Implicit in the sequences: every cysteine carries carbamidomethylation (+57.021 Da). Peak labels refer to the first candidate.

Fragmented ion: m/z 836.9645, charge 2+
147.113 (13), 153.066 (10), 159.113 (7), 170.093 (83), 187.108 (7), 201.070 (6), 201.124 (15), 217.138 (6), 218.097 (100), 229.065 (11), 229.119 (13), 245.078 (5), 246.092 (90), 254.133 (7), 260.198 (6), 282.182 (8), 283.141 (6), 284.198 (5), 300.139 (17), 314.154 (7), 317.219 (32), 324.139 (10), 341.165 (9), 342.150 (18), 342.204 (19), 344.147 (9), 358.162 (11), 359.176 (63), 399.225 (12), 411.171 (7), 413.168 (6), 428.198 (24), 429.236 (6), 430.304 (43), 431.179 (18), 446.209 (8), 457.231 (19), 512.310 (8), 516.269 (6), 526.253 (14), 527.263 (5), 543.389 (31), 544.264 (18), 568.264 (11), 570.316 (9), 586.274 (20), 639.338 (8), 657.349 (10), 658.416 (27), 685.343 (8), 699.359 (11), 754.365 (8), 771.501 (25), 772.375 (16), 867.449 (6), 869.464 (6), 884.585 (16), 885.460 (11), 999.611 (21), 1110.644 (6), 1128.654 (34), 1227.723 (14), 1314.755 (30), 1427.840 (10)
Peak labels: y1 = 147.113; SV-CO internal = 159.113; SV internal = 187.108; LS internal = 201.124; a2 = 218.097; b2-NH3 = 229.065; VE internal = 229.119; ED internal = 245.078; b2 = 246.092; y2 = 260.198; ILG internal = 284.198; y3 = 317.219; b3-H2O = 341.165; b3-NH3 = 342.150; DIL internal = 342.204; VED internal = 344.147; EDI internal = 358.162; b3 = 359.176; DILG internal = 399.225; b4-H2O = 428.198; LSVE internal = 429.236; y4 = 430.304; SVED internal = 431.179; b4 = 446.209; VEDI internal = 457.231; b5-H2O = 527.263; y5 = 543.389; y6 = 658.416; y7 = 771.501; y8 = 884.585; y9 = 999.611; y10-H2O = 1110.644; y10 = 1128.654; y11 = 1227.723; y12 = 1314.755; y13 = 1427.840
Sequence: NMLSVEDILDILGIK, 95%
PTMs: none
Chemical formula: C74H129N17O24S
Mass error: +1.6 ppm
Share of listed intensity explained: 70%
Backbone bonds with an ion: 13 of 14
From protein: Septum site-determining protein MinD (minD, D5RC51)
Location: 184-198
Order not shown by the fragments: N1-M2

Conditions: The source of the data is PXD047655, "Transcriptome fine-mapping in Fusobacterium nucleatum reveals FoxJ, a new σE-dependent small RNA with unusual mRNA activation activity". Taxonomy: Fusobacterium nucleatum subsp. nucleatum ATCC 23726. The sample: strain: ATCC 23726; material: cells; genome: NZ_CP028109.1. Digested with trypsin. The mass spectrometer used was Orbitrap Fusion, with HCD as the fragmentation method.